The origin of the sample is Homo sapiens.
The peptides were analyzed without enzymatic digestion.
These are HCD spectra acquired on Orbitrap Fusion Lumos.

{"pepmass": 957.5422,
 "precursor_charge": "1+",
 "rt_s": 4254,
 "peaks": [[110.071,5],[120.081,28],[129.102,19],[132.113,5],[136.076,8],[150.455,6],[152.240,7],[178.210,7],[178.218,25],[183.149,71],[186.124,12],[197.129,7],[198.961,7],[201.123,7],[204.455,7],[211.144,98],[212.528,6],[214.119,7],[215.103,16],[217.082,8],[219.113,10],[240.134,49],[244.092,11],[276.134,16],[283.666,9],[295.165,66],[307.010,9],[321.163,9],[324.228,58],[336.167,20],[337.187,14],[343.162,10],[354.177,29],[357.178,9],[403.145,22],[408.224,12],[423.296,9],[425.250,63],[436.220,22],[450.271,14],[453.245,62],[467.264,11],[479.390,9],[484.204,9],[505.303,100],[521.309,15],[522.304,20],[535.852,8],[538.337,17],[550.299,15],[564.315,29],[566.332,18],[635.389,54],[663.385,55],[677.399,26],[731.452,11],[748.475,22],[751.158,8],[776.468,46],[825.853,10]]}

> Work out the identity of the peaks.
295.165	y2 +LY
505.303	y4 +PI
240.134	b2 +(-17.03)-QK
354.177	b3 +N
453.245	b4 +V
550.299	b5 +P
663.385	b6 +I
776.468	b7 +L
436.220	b4-NH3
425.250	a4
522.304	a5
635.389	a6
748.475	a7
324.228	int. PIL
423.296	int. VPIL
136.076	immonium Y

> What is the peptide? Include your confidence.
(-17.03)-QKNVPILY, 0.99

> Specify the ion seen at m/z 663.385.
That peak, m/z 663.385, is b6: the first 6 residues (QKNVPI), charge 1+.

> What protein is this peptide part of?
Catenin alpha-1 (CTNNA1, P35221), residues 215 to 222.